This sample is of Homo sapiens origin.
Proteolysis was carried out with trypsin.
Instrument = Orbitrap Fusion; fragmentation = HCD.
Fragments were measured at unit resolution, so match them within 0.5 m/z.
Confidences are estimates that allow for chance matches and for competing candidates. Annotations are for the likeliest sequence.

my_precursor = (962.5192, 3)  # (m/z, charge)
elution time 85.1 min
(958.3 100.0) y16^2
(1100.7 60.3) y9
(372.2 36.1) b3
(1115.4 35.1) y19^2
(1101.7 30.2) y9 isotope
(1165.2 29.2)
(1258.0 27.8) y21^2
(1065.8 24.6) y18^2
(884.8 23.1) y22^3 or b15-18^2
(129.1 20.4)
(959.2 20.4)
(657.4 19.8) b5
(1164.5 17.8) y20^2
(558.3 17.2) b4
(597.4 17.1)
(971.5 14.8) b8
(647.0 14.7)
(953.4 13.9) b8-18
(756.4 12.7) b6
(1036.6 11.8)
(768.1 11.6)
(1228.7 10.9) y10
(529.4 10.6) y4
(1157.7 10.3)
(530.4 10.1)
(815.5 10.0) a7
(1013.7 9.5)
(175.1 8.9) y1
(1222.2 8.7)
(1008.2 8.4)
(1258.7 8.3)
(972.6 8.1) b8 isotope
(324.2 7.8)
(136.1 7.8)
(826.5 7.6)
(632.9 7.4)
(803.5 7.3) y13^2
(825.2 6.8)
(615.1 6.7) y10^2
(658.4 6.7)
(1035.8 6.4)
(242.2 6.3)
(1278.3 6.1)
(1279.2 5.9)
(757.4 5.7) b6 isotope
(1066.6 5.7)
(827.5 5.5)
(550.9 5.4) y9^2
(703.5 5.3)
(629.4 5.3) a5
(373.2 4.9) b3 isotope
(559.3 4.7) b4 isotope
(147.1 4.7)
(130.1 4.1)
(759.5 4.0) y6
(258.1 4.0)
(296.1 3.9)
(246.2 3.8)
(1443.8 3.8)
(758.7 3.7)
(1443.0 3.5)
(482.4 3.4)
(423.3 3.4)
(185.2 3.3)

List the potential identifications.
YAHWVVSQPPDTYLKPLMTELLKR (almost certain)

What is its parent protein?
Transportin-1 (TNPO1, Q92973), residues 473 to 496.